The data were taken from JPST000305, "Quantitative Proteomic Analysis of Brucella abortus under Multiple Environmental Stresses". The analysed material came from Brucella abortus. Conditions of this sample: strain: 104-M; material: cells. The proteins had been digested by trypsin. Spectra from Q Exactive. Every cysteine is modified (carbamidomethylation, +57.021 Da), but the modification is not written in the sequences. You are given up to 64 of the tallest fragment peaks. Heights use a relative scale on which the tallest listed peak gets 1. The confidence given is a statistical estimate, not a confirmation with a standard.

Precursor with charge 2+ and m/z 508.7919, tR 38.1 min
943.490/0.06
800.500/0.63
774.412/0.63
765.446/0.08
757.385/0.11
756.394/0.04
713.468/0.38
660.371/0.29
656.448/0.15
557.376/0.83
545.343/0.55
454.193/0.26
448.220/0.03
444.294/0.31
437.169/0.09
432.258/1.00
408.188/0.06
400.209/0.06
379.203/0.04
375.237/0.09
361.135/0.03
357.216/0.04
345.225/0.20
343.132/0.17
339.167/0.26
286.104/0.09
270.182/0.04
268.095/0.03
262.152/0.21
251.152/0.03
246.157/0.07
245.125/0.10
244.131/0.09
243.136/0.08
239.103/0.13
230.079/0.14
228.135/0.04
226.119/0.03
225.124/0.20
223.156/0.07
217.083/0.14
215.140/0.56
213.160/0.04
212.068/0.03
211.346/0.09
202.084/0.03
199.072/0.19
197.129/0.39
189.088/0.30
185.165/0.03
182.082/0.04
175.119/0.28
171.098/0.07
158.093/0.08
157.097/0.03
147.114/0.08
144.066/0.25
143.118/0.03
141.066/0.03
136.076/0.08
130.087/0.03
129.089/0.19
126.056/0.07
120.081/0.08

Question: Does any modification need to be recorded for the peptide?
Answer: The answer is no.

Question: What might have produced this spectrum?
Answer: DTSGVLVVAR
ID confidence: very high

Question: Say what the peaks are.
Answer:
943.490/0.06 ?
800.500/0.63 y8
774.412/0.63 ?
765.446/0.08 ?
757.385/0.11 ?
756.394/0.04 ?
713.468/0.38 y7
660.371/0.29 ?
656.448/0.15 y6
557.376/0.83 y5
545.343/0.55 ?
454.193/0.26 ?
448.220/0.03 ?
444.294/0.31 y4
437.169/0.09 ?
432.258/1.00 ?
408.188/0.06 ?
400.209/0.06 ?
379.203/0.04 ?
375.237/0.09 ?
361.135/0.03 b4
357.216/0.04 internal-SGVL
345.225/0.20 y3
343.132/0.17 ?
339.167/0.26 ?
286.104/0.09 b3-18
270.182/0.04 internal-GVL
268.095/0.03 ?
262.152/0.21 ?
251.152/0.03 ?
246.157/0.07 y2
245.125/0.10 ?
244.131/0.09 internal-SGV
243.136/0.08 ?
239.103/0.13 ?
230.079/0.14 ?
228.135/0.04 ?
226.119/0.03 internal-SGV-18
225.124/0.20 ?
223.156/0.07 ?
217.083/0.14 b2
215.140/0.56 ?
213.160/0.04 ?
212.068/0.03 ?
211.346/0.09 ?
202.084/0.03 ?
199.072/0.19 b2-18
197.129/0.39 ?
189.088/0.30 a2
185.165/0.03 ?
182.082/0.04 ?
175.119/0.28 y1
171.098/0.07 ?
158.093/0.08 y1-17
157.097/0.03 ?
147.114/0.08 ?
144.066/0.25 ?
143.118/0.03 ?
141.066/0.03 ?
136.076/0.08 ?
130.087/0.03 ?
129.089/0.19 ?
126.056/0.07 ?
120.081/0.08 ?
Probably co-isolated: ELNDLGISR/2 at m/z 508.77, with 243.136 is b2 | 262.152 is y2 | 375.237 is y3 | 432.258 is y4 | 545.343 is y5 | 660.371 is y6 | 774.412 is y7